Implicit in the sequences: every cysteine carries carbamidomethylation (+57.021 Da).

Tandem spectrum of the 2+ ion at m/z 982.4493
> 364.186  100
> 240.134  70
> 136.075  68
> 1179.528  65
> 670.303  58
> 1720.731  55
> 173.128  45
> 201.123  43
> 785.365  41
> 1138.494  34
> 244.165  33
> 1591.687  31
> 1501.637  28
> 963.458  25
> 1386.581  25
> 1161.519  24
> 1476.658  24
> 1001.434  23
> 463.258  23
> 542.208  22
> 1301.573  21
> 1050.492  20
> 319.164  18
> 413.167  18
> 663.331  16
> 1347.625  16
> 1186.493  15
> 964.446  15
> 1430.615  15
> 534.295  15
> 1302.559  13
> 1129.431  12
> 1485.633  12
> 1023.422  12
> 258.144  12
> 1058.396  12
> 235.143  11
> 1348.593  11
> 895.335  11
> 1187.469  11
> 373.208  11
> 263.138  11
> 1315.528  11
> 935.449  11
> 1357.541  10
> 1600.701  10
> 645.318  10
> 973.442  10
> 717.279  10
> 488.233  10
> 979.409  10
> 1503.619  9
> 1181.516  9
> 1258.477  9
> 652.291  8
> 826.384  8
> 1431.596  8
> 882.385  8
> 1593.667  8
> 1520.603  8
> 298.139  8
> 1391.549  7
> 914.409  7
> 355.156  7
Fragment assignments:
244.17 y2
373.21 y3
488.23 y4
785.37 y7
914.41 y8
1001.43 y9
1138.49 y10
1301.57 y11
1430.62 y12
1501.64 y13
1600.70 y14
882.39 y15²⁺
201.12 b2
364.19 b3
463.26 b4
534.30 b5
663.33 b6
826.38 b7
963.46 b8
1050.49 b9
1179.53 b10
1347.63 b12
1476.66 b13
1591.69 b14
1720.73 b15
670.30 y6-H2O
645.32 b6-H2O
1161.52 b10-H2O
173.13 a2
973.44 p-H2O²⁺
235.14 internal YV-CO
240.13 internal EK-H2O
258.14 internal EK
263.14 internal YV
298.14 internal EPA
413.17 internal PAED
542.21 internal PAEDE
136.08 imm. Y
Peptide: SLYVAEYHSEPAEDEKP (99%)
Modifications: none
Elemental formula: C87H126N20O32
Calculated mass: 1962.8847 Da
Precursor error: -0.3 ppm
Backbone bonds with an ion: 13 of 16
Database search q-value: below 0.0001
Species: Mus musculus
Observed mass: 1962.884 Da
Stretches of unproven order: S1-L2, P11-A12, K16-P17

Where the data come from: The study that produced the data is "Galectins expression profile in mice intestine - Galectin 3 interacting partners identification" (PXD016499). The sample was obtained from Mus musculus. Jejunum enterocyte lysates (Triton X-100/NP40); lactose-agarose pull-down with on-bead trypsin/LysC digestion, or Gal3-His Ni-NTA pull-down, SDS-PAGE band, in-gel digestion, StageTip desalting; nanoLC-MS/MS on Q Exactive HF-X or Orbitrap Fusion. Sample conditions: strain: C57BL/6; material: jejunum enterocytes. The proteins were cleaved with trypsin. Peptide fragmentation: HCD.